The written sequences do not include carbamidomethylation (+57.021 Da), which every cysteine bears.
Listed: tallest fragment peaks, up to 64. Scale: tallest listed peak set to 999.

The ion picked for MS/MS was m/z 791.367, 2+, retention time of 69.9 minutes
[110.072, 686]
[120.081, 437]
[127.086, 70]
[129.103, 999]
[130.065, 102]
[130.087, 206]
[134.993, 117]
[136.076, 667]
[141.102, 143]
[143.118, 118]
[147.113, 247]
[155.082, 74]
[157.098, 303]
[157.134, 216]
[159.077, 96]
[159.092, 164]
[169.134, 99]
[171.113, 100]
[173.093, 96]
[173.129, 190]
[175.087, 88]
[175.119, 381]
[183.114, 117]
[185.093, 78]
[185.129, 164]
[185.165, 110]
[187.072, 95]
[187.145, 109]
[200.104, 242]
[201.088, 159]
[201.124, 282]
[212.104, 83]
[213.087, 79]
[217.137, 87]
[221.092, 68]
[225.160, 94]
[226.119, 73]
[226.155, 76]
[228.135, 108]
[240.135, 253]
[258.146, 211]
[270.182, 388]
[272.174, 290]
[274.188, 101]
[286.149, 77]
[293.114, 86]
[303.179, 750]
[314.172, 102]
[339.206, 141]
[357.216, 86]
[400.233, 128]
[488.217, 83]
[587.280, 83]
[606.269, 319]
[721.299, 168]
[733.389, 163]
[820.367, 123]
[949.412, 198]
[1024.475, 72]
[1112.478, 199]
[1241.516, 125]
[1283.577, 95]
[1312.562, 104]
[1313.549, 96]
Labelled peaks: a2 at 129.103; y2 at 303.179; imm Y at 136.076; b3 at 270.182; y1 at 175.119; y5 at 606.269; b2 at 157.098; y9 at 1112.478; y8 at 949.412; y6 at 721.299; y10 at 1241.516; y7 at 820.367; y11 at 1312.562; int LAE at 314.172; y2-NH3 at 286.149
Peptide candidates: {"GVLAEYEVDMGDQR": 0.99}
Modifications: none; Chemical formula: C66H104N18O25S; Monoisotopic mass: 1580.7141 Da; Protein's organism: Kuenenia stuttgartiensis; Observed mass: 1580.719 Da; Order not fixed by the main ion series: G1-V2, M10-D12

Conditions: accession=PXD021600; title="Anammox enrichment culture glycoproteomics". Organisms in this study: Candidatus Kuenenia stuttgartensis and Candidatus Brocadia sapporoensis. Sample conditions: material: enrichment culture biomass. Cleavage enzyme: trypsin. Acquisition: HCD on Q Exactive.